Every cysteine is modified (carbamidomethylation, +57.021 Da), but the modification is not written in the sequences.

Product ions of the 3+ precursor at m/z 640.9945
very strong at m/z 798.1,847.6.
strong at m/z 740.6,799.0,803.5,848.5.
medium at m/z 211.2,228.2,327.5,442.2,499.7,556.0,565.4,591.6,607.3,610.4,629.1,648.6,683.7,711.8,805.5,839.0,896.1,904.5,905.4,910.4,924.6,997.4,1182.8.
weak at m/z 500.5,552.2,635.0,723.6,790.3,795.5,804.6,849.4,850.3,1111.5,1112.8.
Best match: LNVN[Deamidated]GGAIALGHPVGASGCR
ID confidence: 0.85
PTMs: deamidation on N4
Formula: C80H133N27O26S
Monoisotopic mass: 1919.9636 Da
Intensity explained: 71%
Backbone bonds with an ion: 11 of 19
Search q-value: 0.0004
Explained peaks: [(211.2, "b2-NH3"), (228.2, "b2"), (327.5, "b3"), (442.2, "b4"), (499.7, "y10^2+"), (556.0, "y11^2+"), (591.6, "y12^2+"), (607.3, "y6"), (610.4, "b7-NH3"), (683.7, "y14^2+"), (711.8, "y15^2+"), (723.6, "b8-NH3"), (740.6, "y16^2+ or b8"), (798.1, "y17^2+"), (803.5, "y8"), (804.6, "y8 13C"), (847.6, "y18^2+"), (904.5, "y19^2+"), (924.6, "b10"), (997.4, "y10")]

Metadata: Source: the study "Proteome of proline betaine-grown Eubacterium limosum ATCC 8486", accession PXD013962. The biological material was derived from Eubacterium limosum. Conditions of this sample: strain: ATCC 8486; material: cells; medium: defined medium with 50 mM proline betaine; treatment: growth substrate proline betaine. The digest was prepared with trypsin. Measurements were performed with Orbitrap Fusion as the instrument. Fragment masses are of low resolution, good to about 0.5 m/z.